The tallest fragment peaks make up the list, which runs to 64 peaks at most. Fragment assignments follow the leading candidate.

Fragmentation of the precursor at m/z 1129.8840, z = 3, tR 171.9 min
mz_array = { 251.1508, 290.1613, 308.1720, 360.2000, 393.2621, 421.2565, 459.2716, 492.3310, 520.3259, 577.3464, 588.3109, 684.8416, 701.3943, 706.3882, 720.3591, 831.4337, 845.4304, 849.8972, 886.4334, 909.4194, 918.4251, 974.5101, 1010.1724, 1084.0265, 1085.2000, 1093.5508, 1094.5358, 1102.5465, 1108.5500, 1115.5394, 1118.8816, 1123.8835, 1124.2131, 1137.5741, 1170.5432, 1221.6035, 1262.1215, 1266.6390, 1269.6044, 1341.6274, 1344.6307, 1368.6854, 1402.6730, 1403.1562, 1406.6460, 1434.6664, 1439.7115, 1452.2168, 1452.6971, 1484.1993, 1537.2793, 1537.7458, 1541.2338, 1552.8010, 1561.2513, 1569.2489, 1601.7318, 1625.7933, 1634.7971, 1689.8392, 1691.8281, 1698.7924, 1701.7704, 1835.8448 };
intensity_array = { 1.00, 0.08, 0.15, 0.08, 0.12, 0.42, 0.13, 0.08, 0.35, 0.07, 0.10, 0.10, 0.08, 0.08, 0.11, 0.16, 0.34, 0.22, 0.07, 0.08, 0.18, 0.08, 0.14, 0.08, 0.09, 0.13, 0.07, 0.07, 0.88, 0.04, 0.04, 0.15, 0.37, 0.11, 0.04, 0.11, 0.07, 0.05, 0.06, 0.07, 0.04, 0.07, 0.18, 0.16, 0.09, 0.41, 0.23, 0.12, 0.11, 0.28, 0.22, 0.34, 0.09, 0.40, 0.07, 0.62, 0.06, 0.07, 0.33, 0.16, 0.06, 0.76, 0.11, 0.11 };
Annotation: 360.2000: y3; 459.2716: y4; 588.3109: y5; 701.3943: y6; 974.5101: y8; 1137.5741: y9; 1601.7318: y13; 1698.7924: y14; 849.8972: y14^2+; 1835.8448: y15; 918.4251: y15^2+; 1084.0265: y18^2+; 1341.6274: y22^2+; 1434.6664: y24^2+; 1484.1993: y25^2+; 1569.2489: y27^2+; 1625.7933: y28^2+; 251.1508: b2; 308.1720: b3; 421.2565: b4; 520.3259: b5; 577.3464: b6; 706.3882: b7; 1093.5508: b10; 1221.6035: b11; 1368.6854: b12; 684.8416: b12^2+; 1439.7115: b13; 720.3591: b13^2+; 1552.8010: b14; 845.4304: b15^2+; 1634.7971: y14-64; 909.4194: y15-18^2+; 290.1613: b3-18; 393.2621: a4; 492.3310: a5; 1108.5500: precursor-64^3+; 1123.8835: precursor-18^3+; 1124.2131: precursor-17^3+
Candidate: HLGIVGEC[+57.0215]NIQFALHPTSM[+15.9949]EYC[+57.0215]IIEVNAR
Conf.: 99%
Other possibilities: -
PTMs: carbamidomethylation on C8, oxidation on M19 and carbamidomethylation on C22
Molecular formula: C147H231N41O45S3
Matched intensity: 78%
Species: Mus musculus
Residues the ladder does not order: C8-I10, T17-E20, C22-I23, N27-R29

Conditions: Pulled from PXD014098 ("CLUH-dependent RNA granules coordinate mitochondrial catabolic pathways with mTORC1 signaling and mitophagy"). Species sampled: Mus musculus. Conditions of this sample: material: primary hepatocytes; genotype: liver-specific Cluh knockout. For digestion, trypsin was used. The mass spectrometer used was Q Exactive, with HCD as the fragmentation method.